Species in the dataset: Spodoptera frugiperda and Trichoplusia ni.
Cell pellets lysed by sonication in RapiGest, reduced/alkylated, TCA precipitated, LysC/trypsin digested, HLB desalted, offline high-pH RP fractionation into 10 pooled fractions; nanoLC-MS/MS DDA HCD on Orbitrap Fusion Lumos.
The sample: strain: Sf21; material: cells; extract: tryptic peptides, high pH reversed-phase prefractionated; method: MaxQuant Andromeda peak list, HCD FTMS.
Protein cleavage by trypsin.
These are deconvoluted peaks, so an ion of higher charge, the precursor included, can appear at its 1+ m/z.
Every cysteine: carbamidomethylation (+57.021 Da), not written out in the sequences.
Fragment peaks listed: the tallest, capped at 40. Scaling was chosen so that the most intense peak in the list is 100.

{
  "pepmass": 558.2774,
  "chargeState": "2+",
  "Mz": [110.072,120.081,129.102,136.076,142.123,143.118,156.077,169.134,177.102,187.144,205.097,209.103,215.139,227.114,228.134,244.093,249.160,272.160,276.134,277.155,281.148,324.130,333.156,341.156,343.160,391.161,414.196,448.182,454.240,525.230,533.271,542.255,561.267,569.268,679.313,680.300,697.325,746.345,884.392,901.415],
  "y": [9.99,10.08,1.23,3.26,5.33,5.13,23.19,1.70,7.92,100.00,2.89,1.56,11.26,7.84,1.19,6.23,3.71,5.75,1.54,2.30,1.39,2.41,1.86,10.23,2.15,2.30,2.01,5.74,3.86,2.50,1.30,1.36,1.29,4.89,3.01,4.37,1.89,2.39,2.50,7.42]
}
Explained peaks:
* 156.077 = y1 +H
* 227.114 = y2 +A
* 341.156 = y3 +N
* 454.240 = y4 +I
* 569.268 = y5 +D
* 697.325 = y6 +Q
* 901.415 = y8 +GF
* 215.139 = b2 +TI
* 272.160 = b3 +G
* 209.103 = y2-18
* 324.130 = y3-17
* 276.134 = y5-18^2
* 679.313 = y6-18
* 680.300 = y6-17
* 884.392 = y8-17
* 187.144 = a2
* 177.102 = internal GF-28
* 205.097 = internal GF
* 228.134 = internal IN
* 244.093 = internal QD
* 333.156 = internal GFQ
* 343.160 = internal DIN
* 391.161 = internal FQD
* 414.196 = internal DINA
* 448.182 = internal GFQD
* 110.072 = immonium H
* 120.081 = immonium F
Best candidate: TIGFQDINAH 99%
Modified residues: none; Chemical formula: C49H74N14O16; Calculated monoisotopic mass: 1114.5407 Da; Error: -0.4 ppm; Bond coverage: 8 of 9; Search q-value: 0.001; Order not shown by the fragments: T1-I2